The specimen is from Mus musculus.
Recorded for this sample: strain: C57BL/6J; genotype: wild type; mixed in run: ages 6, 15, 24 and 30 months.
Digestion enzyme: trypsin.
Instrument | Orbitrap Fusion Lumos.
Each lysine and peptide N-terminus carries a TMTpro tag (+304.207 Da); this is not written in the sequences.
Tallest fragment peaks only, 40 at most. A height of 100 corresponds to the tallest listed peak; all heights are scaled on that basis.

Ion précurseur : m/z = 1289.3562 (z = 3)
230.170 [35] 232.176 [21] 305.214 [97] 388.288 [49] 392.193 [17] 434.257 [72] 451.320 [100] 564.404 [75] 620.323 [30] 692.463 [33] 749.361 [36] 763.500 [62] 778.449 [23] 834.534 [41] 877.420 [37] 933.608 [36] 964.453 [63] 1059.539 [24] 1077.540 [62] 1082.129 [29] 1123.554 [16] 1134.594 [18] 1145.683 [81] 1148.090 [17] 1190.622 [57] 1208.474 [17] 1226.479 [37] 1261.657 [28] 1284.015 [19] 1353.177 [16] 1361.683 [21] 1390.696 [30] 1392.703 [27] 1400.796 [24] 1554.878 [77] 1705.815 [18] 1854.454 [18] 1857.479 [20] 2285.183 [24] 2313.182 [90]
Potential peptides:
* EGEEQSLLAEEADSSKPGPSAPDVAAQLK, probability 0.99
Modified residues: only the fixed ones
Chemical formula: C148[13C]21H276N36[15N]6O59
Precursor mass error: +1.4 ppm
Backbone bonds with an ion: 19 of 28
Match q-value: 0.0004
Organism: Mus musculus
Order not fixed by the main ion series: G2-E3, E11-D13, S14-K16, P17-G18, P19-A21, P22-D23
Peak labels:
451.320	y1
564.404	y2
692.463	y3
763.500	y4
834.534	y5
933.608	y6
1145.683	y8
1400.796	y11
1554.878	y13
434.257	b1
620.323	b3
749.361	b4
877.420	b5
964.453	b6
1077.540	b7
1190.622	b8
1261.657	b9
1390.696	b10
1705.815	b13
305.214	tag ion